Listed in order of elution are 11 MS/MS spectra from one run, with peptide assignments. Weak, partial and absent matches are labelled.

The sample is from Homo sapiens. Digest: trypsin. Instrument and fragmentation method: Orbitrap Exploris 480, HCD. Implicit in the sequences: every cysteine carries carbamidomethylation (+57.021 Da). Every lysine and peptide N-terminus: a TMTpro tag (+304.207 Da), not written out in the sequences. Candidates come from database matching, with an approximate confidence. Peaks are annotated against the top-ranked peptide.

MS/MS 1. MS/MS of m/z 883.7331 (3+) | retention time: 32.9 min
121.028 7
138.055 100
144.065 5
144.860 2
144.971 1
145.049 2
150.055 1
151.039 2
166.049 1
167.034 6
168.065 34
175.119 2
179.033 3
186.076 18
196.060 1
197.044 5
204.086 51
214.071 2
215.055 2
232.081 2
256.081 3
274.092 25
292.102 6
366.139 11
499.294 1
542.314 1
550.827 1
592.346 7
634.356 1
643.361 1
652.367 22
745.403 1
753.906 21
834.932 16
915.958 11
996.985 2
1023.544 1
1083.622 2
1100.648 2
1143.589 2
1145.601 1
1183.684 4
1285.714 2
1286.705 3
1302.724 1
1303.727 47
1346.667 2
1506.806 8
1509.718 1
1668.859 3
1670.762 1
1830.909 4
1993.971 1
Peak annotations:
mz,ion
138.055,ox HexNAc fragment
204.086,ox HexNAc
1303.727,Y1+
168.065,ox HexNAc-2H2O
274.092,ox NeuAc-H2O
652.367,Y1++
753.906,Y2++
186.076,ox HexNAc-H2O
834.932,Y3++
915.958,Y4++
366.139,ox HexHexNAc
1506.806,Y2+
292.102,ox NeuAc
144.065,ox HexNAc fragment
1830.909,Y4+
1668.859,Y3+
1100.648,Y0+
996.985,Y5++
175.119,y_1+
550.827,Y0++
499.294,b_2+
Sequence: GHVN[+1548.5448]ITR [fairly high]
Bonds covered: 2 of 6; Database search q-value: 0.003; Protein match: Prothrombin (F2, P00734); Observed mass: 2648.177 Da; Residues whose order the peaks leave open: G1-H2, V3-T6

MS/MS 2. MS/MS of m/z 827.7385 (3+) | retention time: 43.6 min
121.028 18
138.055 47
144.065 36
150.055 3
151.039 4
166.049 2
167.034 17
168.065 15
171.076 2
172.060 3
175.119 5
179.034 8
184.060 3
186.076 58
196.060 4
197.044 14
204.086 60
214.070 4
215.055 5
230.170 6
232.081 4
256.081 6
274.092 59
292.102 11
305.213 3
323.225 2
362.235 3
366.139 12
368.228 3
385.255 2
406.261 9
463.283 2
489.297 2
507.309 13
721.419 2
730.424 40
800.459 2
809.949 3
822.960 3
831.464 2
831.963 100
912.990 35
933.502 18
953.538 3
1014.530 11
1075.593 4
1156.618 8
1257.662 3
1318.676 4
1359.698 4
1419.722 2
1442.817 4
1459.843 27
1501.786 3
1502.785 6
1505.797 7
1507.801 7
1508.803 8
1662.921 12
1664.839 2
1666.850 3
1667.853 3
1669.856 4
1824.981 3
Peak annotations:
mz,ion
831.963,Y1++
204.086,ox HexNAc
274.092,ox NeuAc-H2O
186.076,ox HexNAc-H2O
138.055,ox HexNAc fragment
730.424,Y0++
144.065,ox HexNAc fragment
1459.843,Y0+
168.065,ox HexNAc-2H2O
507.309,b_2+
366.139,ox HexHexNAc
1662.921,Y1+
292.102,ox NeuAc
406.261,b_1+
175.119,y_1+
1075.593,b_8+
368.228,y_3-NH3+
305.213,tag ion
953.538,y_9+
489.297,b_2-H2O+
385.255,y_3+
Sequence: TTPPTTATPIR plus O-linked sugar of composition HexNAc2Hex2NeuAc1 (+1021.360 Da), site not determined [fairly high]
Observed mass: 2480.194 Da

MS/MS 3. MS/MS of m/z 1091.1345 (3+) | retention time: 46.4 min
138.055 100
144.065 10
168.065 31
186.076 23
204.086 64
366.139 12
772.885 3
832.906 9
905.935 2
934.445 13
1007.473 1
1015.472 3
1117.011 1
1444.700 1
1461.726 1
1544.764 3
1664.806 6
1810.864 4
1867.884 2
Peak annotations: -
Sequence: no confident match
Observed mass: 3270.382 Da

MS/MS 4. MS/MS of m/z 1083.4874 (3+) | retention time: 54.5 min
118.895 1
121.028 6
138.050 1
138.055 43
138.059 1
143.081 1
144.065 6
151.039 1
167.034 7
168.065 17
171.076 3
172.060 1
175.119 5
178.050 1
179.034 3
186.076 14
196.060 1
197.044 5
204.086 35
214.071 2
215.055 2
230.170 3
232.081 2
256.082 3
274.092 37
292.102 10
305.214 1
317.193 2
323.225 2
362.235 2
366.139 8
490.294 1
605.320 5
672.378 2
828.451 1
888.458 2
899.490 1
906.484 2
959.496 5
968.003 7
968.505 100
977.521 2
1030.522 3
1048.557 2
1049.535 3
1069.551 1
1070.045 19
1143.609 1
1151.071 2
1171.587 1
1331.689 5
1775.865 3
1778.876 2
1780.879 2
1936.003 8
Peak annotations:
mz,ion
968.505,Y0++
138.055,ox HexNAc fragment
274.092,ox NeuAc-H2O
204.086,ox HexNAc
1070.045,Y1++
168.065,ox HexNAc-2H2O
186.076,ox HexNAc-H2O
292.102,ox NeuAc
1936.003,Y0+
366.139,ox HexHexNAc
144.065,ox HexNAc fragment
175.119,y_1+
1331.689,y_13+
959.496,y_9+
605.320,b_3+
1030.522,y_10+
362.235,b_1+
977.521,b_7+
1048.557,b_8+
672.378,y_6+
906.484,b_6+
317.193,y_3+
888.458,y_8+
305.214,tag ion
490.294,b_2+
1143.609,y_11+
143.081,AA internal
Sequence: GQDSTIAASEQQVAAR, carrying O-linked sugar of composition HexNAc2Hex2NeuAc2 (+1312.455 Da) at an undetermined site [fairly high]
Observed mass: 3247.440 Da

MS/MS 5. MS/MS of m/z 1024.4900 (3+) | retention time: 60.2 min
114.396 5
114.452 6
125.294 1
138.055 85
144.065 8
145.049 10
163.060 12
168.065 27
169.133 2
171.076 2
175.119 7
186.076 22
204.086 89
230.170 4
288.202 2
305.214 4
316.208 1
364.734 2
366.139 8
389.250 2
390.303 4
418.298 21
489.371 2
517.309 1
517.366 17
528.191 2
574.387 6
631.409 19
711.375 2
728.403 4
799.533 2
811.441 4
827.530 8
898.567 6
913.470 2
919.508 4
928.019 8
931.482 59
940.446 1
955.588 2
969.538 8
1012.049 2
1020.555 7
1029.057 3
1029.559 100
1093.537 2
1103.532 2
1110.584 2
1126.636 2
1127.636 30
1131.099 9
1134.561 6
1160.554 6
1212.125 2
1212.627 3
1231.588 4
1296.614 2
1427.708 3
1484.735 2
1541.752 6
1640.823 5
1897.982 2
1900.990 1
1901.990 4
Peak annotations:
mz,ion
1029.559,Y1++
204.086,ox HexNAc
138.055,ox HexNAc fragment
1127.636,b_10+
168.065,ox HexNAc-2H2O
186.076,ox HexNAc-H2O
418.298,b_1+
631.409,b_4+
517.366,b_2+
1131.099,Y2++
827.530,b_6+
144.065,ox HexNAc fragment
366.139,ox HexHexNAc
928.019,Y0++
175.119,y_1+
898.567,b_7+
574.387,b_3+
305.214,tag ion
728.403,y_6+
390.303,a_1+
1212.627,Y3++ iso1
799.533,a_6+
955.588,b_8+
489.371,a_2+
711.375,y_6-NH3+
389.250,y_3+
528.191,ox Hex2HexNAc
1212.125,Y3++
288.202,y_2+
517.309,y_4+
940.446,y_9-NH3+
Sequence: LVGGPVAGGDPN[+1216.4229]QTIR [fairly high]
Bonds covered: 12 of 15; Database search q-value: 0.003; Protein match: Laminin subunit alpha-5 (LAMA5, O15230); Observed mass: 3070.448 Da; Residues whose order the peaks leave open: P5-V6, G9-D10, P11-N12

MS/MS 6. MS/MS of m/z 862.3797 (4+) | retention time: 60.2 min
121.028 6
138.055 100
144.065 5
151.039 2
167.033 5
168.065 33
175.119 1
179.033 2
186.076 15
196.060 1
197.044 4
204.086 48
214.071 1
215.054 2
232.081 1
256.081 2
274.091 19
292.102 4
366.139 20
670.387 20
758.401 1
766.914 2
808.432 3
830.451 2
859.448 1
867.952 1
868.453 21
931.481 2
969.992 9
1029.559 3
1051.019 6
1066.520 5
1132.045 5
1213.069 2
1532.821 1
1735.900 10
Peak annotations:
mz,ion
138.055,ox HexNAc fragment
204.086,ox HexNAc
168.065,ox HexNAc-2H2O
868.453,Y1++
670.387,y_6+
366.139,ox HexHexNAc
274.091,ox NeuAc-H2O
186.076,ox HexNAc-H2O
1735.900,Y1+
969.992,Y2++
1051.019,Y3++
1132.045,Y4++
144.065,ox HexNAc fragment
292.102,ox NeuAc
1213.069,Y5++
766.914,Y0++
1532.821,Y0+
175.119,y_1+
Sequence: EN[+1913.6770]ISDPTSPLR [fairly high]
Bonds covered: 2 of 10; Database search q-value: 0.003; Protein match: Immunoglobulin J chain (JCHAIN, P01591); Observed mass: 3445.490 Da; Residues whose order the peaks leave open: E1-D5, P6-L10

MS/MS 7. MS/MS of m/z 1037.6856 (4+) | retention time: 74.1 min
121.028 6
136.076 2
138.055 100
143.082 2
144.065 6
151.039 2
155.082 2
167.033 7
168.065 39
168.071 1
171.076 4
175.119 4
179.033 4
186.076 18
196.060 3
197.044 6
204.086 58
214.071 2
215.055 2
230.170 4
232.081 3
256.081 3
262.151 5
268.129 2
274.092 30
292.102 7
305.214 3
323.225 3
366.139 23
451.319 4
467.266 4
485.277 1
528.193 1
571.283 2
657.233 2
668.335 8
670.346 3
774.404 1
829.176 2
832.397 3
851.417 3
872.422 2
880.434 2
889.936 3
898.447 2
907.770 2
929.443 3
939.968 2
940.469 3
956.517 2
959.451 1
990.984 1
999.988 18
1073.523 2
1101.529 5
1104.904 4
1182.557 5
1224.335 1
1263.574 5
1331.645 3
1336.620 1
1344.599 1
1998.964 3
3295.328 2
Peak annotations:
mz,ion
138.055,ox HexNAc fragment
204.086,ox HexNAc
168.065,ox HexNAc-2H2O
274.092,ox NeuAc-H2O
366.139,ox HexHexNAc
186.076,ox HexNAc-H2O
999.988,Y1++
668.335,y_6+
292.102,ox NeuAc
144.065,ox HexNAc fragment
262.151,y_2+
1101.529,y_10+
1263.574,Y4++
1182.557,Y3++
175.119,y_1+
1998.964,Y1+
305.214,tag ion
872.422,y_8+
657.233,ox HexHexNAcNeuAc
898.447,Y0++
571.283,y_5+
528.193,ox Hex2HexNAc
Sequence: FENQTGFPPPDSR, glycosylated (about 2352 Da of glycan, composition uncertain) [fairly high]
Observed mass: 4146.713 Da

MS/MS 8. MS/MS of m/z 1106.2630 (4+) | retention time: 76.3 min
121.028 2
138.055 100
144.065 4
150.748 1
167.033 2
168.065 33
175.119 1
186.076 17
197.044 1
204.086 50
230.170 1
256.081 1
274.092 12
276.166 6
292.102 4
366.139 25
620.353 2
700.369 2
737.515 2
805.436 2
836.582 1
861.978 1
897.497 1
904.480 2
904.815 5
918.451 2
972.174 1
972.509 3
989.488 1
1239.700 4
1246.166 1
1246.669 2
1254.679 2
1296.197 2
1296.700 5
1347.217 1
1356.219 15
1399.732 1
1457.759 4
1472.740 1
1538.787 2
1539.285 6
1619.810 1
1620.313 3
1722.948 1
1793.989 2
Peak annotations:
mz,ion
138.055,ox HexNAc fragment
204.086,ox HexNAc
168.065,ox HexNAc-2H2O
366.139,ox HexHexNAc
186.076,ox HexNAc-H2O
1356.219,Y1++
274.092,ox NeuAc-H2O
276.166,y_2+
1539.285,Y3++ iso1
904.815,Y1+++ iso1
144.065,ox HexNAc fragment
1239.700,b_5+
1457.759,Y2++
292.102,ox NeuAc
1620.313,Y4++ iso1
972.509,Y2+++ iso1
1538.787,Y3++
1254.679,Y0++
904.480,Y1+++
737.515,b_1+
805.436,b_8++
700.369,b_6++
1793.989,b_10+
620.353,b_5++
836.582,b_2+
861.978,b_9++
1722.948,b_9+
897.497,b_10++
1619.810,Y4++
175.119,y_1+
972.174,Y2+++
1399.732,b_6+
Sequence: KVCQDCPLLAPLN[+1913.6770]DTR [fairly high]
Bonds covered: 9 of 15; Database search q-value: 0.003; Protein match: Alpha-2-HS-glycoprotein (AHSG, P02765); Observed mass: 4421.023 Da; Residues whose order the peaks leave open: C3-D5, P7-L8, P11-D14

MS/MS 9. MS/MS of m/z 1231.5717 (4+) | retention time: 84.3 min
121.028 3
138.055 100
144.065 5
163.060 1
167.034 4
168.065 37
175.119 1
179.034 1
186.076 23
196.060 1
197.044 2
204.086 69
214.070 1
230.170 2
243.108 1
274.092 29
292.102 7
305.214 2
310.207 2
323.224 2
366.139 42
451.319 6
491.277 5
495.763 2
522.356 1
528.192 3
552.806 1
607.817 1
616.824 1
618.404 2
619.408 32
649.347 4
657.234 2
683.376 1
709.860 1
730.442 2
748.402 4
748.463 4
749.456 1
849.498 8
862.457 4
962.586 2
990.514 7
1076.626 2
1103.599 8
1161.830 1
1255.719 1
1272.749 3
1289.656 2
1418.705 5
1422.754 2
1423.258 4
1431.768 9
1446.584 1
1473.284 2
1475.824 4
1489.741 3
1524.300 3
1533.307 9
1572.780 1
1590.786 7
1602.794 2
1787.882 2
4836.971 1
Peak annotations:
mz,ion
138.055,ox HexNAc fragment
204.086,ox HexNAc
366.139,ox HexHexNAc
168.065,ox HexNAc-2H2O
619.408,y_3+
186.076,ox HexNAc-H2O
1431.768,Y0++
1533.307,Y1++
1103.599,b_8+
849.498,y_5+
1590.786,b_13+
990.514,b_7+
451.319,y_1+
144.065,ox HexNAc fragment
1418.705,b_11+
491.277,b_2+
862.457,b_6+
649.347,b_4+
528.192,ox Hex2HexNAc
1489.741,b_12+
1272.749,y_9+
310.207,y_3++
962.586,y_6+
305.214,tag ion
730.442,y_4-H2O+
1289.656,b_10+
1076.626,y_7+
1255.719,y_9-NH3+
522.356,y_2+
1572.780,b_13-H2O+
243.108,NQ internal
Sequence: ADGTVNQIEGEATPVNLTEPAK carrying about 2061 Da of N-glycan of unsettled composition [fairly high]
Observed mass: 4922.258 Da

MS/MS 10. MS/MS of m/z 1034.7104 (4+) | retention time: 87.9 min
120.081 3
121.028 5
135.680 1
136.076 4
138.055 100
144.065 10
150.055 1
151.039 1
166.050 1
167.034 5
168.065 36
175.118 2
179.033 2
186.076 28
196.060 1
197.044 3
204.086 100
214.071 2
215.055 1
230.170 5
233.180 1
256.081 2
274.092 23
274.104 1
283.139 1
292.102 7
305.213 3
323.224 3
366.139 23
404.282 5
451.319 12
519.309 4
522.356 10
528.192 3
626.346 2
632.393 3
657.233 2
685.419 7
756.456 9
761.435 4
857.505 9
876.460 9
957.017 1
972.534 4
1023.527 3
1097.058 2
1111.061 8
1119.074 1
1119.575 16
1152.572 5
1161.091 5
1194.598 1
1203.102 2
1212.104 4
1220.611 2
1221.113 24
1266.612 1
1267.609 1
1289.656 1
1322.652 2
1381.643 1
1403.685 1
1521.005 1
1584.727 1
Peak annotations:
mz,ion
204.086,ox HexNAc
138.055,ox HexNAc fragment
168.065,ox HexNAc-2H2O
186.076,ox HexNAc-H2O
366.139,ox HexHexNAc
451.319,y_1+
522.356,y_2+
144.065,ox HexNAc fragment
857.505,y_5+
876.460,b_5+
756.456,y_4+
685.419,y_3+
1152.572,b_7+
404.282,b_1+
761.435,b_4+
519.309,b_2+
136.076,Y immonium
305.213,tag ion
1023.527,b_6+
632.393,b_3+
120.081,F immonium
528.192,ox Hex2HexNAc
1220.611,Y1++
1119.074,Y0++
1267.609,b_8+ iso1
1266.612,b_8+
Sequence: VDLEDFENNTAYAK carrying about 1899 Da of N-glycan of unsettled composition [fairly high]
Observed mass: 4134.812 Da

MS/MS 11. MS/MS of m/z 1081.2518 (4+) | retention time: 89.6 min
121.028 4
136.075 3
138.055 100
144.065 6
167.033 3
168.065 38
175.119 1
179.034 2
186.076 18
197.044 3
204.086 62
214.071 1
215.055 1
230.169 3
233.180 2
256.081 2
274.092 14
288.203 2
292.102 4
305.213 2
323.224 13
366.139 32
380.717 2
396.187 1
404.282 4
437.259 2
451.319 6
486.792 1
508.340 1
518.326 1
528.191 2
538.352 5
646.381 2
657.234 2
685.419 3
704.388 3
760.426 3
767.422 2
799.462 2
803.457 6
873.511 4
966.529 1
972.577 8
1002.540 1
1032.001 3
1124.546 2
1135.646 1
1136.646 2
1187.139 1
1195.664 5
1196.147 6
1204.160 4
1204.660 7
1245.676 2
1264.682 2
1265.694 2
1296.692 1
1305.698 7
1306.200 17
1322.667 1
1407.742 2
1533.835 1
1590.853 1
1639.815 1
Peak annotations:
mz,ion
138.055,ox HexNAc fragment
204.086,ox HexNAc
168.065,ox HexNAc-2H2O
366.139,ox HexHexNAc
186.076,ox HexNAc-H2O
1306.200,Y1++ iso1
274.092,ox NeuAc-H2O
972.577,b_6+
1204.660,Y0++ iso1
1305.698,Y1++
451.319,y_1+
144.065,ox HexNAc fragment
538.352,y_2+
873.511,b_5+
1204.160,Y0++
292.102,ox NeuAc
404.282,b_1+
760.426,b_4+
136.075,Y immonium
685.419,y_3+
305.213,tag ion
1265.694,b_8+ iso1
646.381,b_3+
1264.682,b_8+
657.234,ox HexHexNAcNeuAc
528.191,ox Hex2HexNAc
799.462,y_4+
1136.646,b_7+ iso1
1590.853,b_12-H2O+
1135.646,b_7+
518.326,b_2+
Sequence: VNQNLVYESGSLN[+1913.6770]FSK with an M+1 precursor [fairly high]
Bonds covered: 12 of 15; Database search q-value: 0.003; Protein match: Apolipoprotein B-100 (APOB, P04114); Observed mass: 4320.978 Da (M+1 peak); Residues whose order the peaks leave open: S9-L12